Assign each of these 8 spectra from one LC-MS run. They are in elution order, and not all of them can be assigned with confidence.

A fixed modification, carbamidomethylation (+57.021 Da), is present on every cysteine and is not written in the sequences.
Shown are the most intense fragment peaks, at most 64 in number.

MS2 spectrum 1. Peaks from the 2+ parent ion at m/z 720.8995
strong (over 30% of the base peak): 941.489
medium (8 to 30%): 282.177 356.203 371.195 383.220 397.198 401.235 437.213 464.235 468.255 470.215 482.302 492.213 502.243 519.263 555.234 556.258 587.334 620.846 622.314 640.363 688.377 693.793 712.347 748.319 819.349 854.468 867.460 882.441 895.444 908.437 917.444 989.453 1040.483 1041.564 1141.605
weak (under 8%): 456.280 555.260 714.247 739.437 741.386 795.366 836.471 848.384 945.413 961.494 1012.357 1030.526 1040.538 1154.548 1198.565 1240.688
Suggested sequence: not identified
Neutral mass: 1439.784 Da

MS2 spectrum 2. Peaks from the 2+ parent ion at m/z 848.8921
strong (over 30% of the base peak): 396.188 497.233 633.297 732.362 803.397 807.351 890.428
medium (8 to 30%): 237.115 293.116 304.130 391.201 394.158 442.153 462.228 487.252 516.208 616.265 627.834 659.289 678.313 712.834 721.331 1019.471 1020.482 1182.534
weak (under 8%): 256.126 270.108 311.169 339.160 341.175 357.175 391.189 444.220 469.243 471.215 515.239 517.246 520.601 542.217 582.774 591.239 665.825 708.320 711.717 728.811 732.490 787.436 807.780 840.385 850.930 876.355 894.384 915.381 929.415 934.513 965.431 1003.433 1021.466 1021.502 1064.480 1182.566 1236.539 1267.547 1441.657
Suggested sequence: no reliable match
Neutral mass: 1695.770 Da

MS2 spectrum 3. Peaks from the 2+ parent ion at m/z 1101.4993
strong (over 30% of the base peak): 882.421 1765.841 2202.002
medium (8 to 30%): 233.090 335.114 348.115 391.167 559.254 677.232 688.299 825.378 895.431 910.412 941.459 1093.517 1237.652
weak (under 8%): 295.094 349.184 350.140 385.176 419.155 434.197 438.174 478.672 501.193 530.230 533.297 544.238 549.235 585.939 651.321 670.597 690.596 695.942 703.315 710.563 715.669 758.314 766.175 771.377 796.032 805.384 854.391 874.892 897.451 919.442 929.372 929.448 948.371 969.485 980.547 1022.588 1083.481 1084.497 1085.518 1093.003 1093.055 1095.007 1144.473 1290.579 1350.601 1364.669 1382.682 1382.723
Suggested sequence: no reliable match
Neutral mass: 2200.984 Da

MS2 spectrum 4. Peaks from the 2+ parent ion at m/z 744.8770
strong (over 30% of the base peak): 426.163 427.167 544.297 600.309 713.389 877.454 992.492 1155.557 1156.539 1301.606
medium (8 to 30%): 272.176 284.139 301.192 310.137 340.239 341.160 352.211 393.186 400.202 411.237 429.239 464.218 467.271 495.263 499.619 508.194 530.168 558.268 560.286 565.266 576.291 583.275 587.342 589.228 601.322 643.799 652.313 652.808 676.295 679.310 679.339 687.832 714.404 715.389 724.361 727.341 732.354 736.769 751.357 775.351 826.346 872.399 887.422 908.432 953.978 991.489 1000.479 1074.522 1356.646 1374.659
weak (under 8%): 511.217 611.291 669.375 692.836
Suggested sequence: unknown
Neutral mass: 1487.739 Da

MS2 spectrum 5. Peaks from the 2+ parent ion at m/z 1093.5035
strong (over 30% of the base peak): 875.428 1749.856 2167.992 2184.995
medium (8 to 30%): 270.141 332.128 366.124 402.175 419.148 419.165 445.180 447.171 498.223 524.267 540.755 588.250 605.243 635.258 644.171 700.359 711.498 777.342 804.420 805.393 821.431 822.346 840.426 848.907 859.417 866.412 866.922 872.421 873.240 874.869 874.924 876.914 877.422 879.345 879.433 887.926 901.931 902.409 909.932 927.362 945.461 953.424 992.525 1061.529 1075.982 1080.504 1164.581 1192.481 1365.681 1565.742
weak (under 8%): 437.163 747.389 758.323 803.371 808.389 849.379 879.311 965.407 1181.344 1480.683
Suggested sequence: unidentified
Neutral mass: 2184.992 Da

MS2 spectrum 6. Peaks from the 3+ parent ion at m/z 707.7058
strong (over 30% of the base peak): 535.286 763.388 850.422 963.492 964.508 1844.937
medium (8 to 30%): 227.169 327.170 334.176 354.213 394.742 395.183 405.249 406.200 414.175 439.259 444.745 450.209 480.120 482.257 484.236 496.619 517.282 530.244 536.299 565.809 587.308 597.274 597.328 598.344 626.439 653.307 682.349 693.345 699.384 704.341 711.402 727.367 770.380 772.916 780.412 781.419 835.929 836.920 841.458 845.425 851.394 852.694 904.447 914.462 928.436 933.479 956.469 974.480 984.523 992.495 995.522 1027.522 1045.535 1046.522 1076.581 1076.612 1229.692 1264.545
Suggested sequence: unknown
Neutral mass: 2120.096 Da

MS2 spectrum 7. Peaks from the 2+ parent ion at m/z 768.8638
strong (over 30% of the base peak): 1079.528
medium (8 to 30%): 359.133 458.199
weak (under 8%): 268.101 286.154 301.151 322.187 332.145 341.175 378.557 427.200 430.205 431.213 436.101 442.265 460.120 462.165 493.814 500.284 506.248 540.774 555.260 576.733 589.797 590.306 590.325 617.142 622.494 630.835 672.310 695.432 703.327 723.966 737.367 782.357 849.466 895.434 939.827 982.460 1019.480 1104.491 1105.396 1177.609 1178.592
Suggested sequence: unknown
Neutral mass: 1535.713 Da

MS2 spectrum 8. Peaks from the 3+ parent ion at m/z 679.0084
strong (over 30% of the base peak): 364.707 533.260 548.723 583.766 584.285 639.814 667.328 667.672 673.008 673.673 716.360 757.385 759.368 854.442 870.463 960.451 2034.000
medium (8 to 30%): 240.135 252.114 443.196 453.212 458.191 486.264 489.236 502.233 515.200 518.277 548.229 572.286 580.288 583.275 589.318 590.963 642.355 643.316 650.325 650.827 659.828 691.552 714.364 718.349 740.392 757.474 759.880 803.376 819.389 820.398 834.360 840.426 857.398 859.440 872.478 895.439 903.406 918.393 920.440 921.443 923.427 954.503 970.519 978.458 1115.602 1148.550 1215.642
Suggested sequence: no confident match
Neutral mass: 2034.003 Da

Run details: Sample source (organism): Nicotiana benthamiana. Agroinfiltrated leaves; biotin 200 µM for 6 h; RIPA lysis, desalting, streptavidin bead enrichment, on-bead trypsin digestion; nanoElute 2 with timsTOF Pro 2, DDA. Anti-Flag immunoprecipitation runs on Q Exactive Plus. The sample: material: leaf; treatment: TurboID-EYFP-p14 (bait); extract: streptavidin enrichment of biotinylated proteins; dose: 200 µM biotin; time: 40 h post-infiltration plus 6 h biotin; method: timsTOF Pro 2, DDA. Proteins were digested with trypsin.